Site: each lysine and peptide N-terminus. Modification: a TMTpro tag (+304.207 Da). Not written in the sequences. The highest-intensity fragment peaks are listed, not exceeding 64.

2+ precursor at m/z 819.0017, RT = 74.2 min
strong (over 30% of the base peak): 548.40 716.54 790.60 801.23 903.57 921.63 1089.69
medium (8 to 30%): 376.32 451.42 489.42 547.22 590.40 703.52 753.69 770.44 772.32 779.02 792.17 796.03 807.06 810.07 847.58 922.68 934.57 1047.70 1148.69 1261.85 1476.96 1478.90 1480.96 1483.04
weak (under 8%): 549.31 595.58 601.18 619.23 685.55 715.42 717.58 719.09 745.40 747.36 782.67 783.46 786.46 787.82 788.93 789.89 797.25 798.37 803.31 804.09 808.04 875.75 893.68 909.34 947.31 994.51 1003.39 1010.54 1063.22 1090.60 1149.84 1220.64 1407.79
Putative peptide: AITLSMPAPK [0.99]
Modified residues: only the fixed ones
Molecular formula: C62[13C]14H131N13[15N]4O19S
Calculated mass: 1635.9879 Da
Precursor error: +0.6 ppm
Bonds covered: 8 of 9
From protein: Ankyrin 2, isoform U (Ank2, M9MRX4)
Residues: 1161-1170
Organism: Drosophila melanogaster
Order not shown by the fragments: P7-A8
Matched peaks: b1 (376.32) | y1 (451.42) | b2 (489.42) | y2 (548.40) | y2 isotope (549.31) | b3 (590.40) | b4-H2O (685.55) | b4 (703.52) | y4 (716.54) | y4 isotope (717.58) | b5 (790.60) | parent-H2O++ (810.07) | y5 (847.58) | a6 (893.68) | b6-H2O (903.57) | b6 (921.63) | b6 isotope (922.68) | y6 (934.57) | y7 (1047.70) | b8 (1089.69) | b8 isotope (1090.60) | y8 (1148.69) | y8 isotope (1149.84) | y9 (1261.85)

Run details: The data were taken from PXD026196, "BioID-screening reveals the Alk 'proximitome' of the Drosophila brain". Taxonomy: Drosophila melanogaster. Sample details: material: larval brain; extract: streptavidin pull-down of biotinylated proteins. Proteins were subjected to digestion with trypsin. Recorded with CID fragmentation (instrument: Orbitrap Fusion Lumos). Low-resolution MS/MS; allow 0.5 m/z on fragment masses.